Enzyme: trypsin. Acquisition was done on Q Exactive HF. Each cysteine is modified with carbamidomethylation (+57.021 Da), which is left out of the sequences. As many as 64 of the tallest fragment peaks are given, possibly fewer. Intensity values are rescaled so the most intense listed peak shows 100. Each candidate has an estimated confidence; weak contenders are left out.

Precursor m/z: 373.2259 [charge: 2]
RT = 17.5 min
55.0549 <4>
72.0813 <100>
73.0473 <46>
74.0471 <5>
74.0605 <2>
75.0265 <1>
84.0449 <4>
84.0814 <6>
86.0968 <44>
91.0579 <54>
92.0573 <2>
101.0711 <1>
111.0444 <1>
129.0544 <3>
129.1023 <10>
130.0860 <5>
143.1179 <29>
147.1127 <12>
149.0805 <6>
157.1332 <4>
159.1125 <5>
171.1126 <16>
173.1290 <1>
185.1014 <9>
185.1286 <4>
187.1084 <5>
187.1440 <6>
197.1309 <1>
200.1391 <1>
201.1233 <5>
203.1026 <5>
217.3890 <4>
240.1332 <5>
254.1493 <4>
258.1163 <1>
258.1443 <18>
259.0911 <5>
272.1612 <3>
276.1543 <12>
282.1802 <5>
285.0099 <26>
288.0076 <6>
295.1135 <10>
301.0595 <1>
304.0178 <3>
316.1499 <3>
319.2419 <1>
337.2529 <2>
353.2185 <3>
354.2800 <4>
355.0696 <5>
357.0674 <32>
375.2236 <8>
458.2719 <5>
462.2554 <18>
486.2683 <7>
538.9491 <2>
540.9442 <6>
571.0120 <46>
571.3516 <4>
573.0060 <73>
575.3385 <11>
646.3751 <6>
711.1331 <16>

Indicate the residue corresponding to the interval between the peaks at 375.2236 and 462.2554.
A residue mass of 87.0320, that of serine (S), matches the observed gap of 87.0318.

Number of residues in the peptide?
The peptide is 7 residues long.

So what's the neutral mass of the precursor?
Mass (neutral) 744.437 Da, computed as (m/z − 1.00728) × 2.

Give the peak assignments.
immonium V = 72.0813, immonium E-H2O = 84.0449, immonium K-NH3 = 84.0814, immonium L/I = 86.0968, y1-H2O = 129.1023, y1-NH3 = 130.0860, a2 = 143.1179, y1 = 147.1127, b2 = 171.1126, internal AIS-H2O = 254.1493, y2-H2O = 258.1443, internal AIS = 272.1612, y2 = 276.1543, internal SVE = 316.1499, b4-H2O = 353.2185, y3 = 375.2236, y4 = 462.2554, y5 = 575.3385, y6 = 646.3751

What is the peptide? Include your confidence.
VAISVEK, 99%

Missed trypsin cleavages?
Zero.

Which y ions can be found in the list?
y1, y2, y3, y4, y5 and y6.

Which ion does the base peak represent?
The identity of the m/z 72.0813 peak is immonium V: the immonium ion of valine.

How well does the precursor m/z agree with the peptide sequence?
The mass error is -1.2 ppm, as the calculated m/z is 373.2264.